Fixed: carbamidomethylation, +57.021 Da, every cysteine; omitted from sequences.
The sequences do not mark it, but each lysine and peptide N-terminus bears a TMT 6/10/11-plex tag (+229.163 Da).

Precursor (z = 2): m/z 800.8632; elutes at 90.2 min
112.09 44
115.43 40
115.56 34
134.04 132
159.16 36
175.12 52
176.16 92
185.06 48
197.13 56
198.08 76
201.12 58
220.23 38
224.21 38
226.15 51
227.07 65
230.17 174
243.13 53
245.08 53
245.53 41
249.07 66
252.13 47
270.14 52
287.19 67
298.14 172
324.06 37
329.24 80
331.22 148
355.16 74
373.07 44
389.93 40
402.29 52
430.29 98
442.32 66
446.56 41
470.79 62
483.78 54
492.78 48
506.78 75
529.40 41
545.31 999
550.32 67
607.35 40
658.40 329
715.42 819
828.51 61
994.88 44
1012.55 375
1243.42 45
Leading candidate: TVDLGIS[Phospho]DLEDD (confidence 99%)
Mods: phosphorylation on S7; Molecular formula: C61[13C]4H107N13[15N]O30P; Precursor error: -0.1 ppm; Intensity explained: 64%; Bond coverage: 8 of 11; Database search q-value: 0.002; Protein's organism: Homo sapiens; Termini: one end was not made by the enzyme; Stretches of unproven order: S7-E10
Fragment matches: 134.04 = y1+; 249.07 = y2+; 331.22 = b1+; 430.29 = b2+; 545.31 = b3+; 658.40 = b4+; 715.42 = b5+; 828.51 = b6+; 1012.55 = b8-H3PO4+; 402.29 = a2+; 227.07 = int(ED-H2O); 243.13 = int(LE); 245.08 = int(ED); 230.17 = whole tag

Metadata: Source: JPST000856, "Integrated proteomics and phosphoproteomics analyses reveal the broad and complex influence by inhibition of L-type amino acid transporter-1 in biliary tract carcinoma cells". The analysed material came from Homo sapiens. The sample: strain: KKU-213; material: biliary tract cancer cells; extract: IMAC phosphopeptide enrichment. The sample was digested using trypsin. Instrument: Q Exactive.